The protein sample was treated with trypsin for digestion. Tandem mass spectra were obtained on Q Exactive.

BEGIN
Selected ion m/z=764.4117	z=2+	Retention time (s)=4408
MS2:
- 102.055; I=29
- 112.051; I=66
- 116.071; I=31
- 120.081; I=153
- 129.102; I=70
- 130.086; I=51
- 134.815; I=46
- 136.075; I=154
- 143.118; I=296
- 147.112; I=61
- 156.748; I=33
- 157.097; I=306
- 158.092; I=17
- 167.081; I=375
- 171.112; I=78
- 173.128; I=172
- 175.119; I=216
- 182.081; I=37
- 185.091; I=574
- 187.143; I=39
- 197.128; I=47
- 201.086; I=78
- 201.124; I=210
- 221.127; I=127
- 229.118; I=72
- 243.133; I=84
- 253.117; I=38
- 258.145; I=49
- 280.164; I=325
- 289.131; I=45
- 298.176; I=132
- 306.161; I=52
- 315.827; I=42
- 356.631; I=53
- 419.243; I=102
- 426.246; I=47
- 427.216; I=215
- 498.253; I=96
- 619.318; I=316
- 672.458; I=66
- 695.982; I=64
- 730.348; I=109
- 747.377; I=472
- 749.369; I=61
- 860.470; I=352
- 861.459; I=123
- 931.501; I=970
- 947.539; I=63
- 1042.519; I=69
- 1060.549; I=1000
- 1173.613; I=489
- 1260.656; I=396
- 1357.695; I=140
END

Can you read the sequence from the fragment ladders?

Neutral precursor mass: 1526.809 Da, from m/z 764.4117 at charge 2+.

y-ion series, C-terminus onward, starting at 19.018 (water plus a proton):
y1 175.119: +156.101 = R
y2 306.161: +131.042 = M
y3 419.243: +113.082 = L/I
y5 619.318: +200.075 = a gap that could be A + E
y6 747.377: +128.059 = Q
y7 860.470: +113.093 = L/I
y8 931.501: +71.031 = A
y9 1060.549: +129.048 = E
y10 1173.613: +113.064 = L/I
y11 1260.656: +87.043 = S
y12 1357.695: +97.039 = P
Difference between MH+ and the last y ion: 170.12 = a gap that could be A + V, or G + L/I

That gives <170.12>PSLEALQ<200.075>LMR; these steps do not settle the rest. Mass does not tell L from I, so L stands for either.

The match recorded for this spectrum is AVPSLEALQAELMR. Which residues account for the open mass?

AV accounts for the 170.12 gap (calc. 170.106).
AE accounts for the 200.075 gap (calc. 200.080).
Peptide mass: 1526.813 Da (calculated).

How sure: almost certain, 99%
Fragment annotation: y1 = 175.119; y2 = 306.161; y3 = 419.243; y5 = 619.318; y6 = 747.377; y7 = 860.470; y8 = 931.501; y9 = 1060.549; y10 = 1173.613; y11 = 1260.656; y12 = 1357.695; b2 = 171.112; y1-NH3 = 158.092; y2-NH3 = 289.131; y6-NH3 = 730.348; y9-H2O = 1042.519; a2 = 143.118; PS-CO internal = 157.097; PS-H2O internal = 167.081; SL-CO internal = 173.128; PS internal = 185.091; VP internal = 197.128; EA internal = 201.086; SL internal = 201.124; LE internal = 243.133; PSL-H2O internal = 280.164; PSL internal = 298.176; PSLE internal = 427.216; PSLEA internal = 498.253; imm E = 102.055